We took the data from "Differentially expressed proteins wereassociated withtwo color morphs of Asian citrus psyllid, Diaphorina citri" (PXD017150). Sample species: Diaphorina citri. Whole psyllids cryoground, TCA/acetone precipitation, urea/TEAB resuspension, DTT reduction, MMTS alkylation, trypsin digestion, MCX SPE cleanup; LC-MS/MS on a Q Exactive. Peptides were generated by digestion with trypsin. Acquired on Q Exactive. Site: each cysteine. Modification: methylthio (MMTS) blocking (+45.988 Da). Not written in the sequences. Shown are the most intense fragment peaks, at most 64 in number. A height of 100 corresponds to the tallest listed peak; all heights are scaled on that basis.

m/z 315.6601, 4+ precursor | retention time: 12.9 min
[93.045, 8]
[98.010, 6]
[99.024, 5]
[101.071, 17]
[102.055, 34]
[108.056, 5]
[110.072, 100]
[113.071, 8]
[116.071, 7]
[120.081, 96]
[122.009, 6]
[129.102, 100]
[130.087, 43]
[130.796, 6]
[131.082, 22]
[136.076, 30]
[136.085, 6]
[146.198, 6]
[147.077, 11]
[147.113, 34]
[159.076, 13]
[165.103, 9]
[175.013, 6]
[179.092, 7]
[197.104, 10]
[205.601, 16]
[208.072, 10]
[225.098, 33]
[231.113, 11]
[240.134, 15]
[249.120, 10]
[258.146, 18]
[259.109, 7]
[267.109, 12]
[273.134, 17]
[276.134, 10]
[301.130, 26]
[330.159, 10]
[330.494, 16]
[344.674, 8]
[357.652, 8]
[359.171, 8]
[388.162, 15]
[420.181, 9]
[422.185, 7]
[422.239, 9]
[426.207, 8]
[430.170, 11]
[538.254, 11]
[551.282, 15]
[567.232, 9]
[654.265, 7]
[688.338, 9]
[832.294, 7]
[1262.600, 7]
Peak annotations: 147.113 -> y1 | 422.239 -> y3 | 551.282 -> y4 | 688.338 -> y5 | 344.674 -> y5(2+) | 426.207 -> y6(2+) | 330.159 -> y7(3+) | 538.254 -> y8(2+) | 359.171 -> y8(3+) | 129.102 -> y1-H2O | 130.087 -> y1-NH3 | 258.146 -> y2-NH3 | 131.082 -> AS-CO internal | 159.076 -> AS internal | 197.104 -> SH-CO internal | 225.098 -> SH internal | 267.109 -> HE internal | 273.134 -> HY-CO internal | 276.134 -> FQ internal | 301.130 -> HY internal | 388.162 -> SHY internal | 430.170 -> YHE internal | 567.232 -> HYHE internal | 101.071 -> imm(Q) | 102.055 -> imm(E) | 110.072 -> imm(H) | 120.081 -> imm(F) | 136.076 -> imm(Y)
Assignment: IASHYHEFQK
Posterior probability: 0.99
Other possibilities: nothing close
Modifications: none
Theoretical neutral mass: 1258.6095 Da
Explained intensity: 76%
Cleavages seen: 7 of 9
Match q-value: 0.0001
Protein: Eukaryotic translation initiation factor 2 subunit 3-like (LOC103513438, A0A3Q0J645)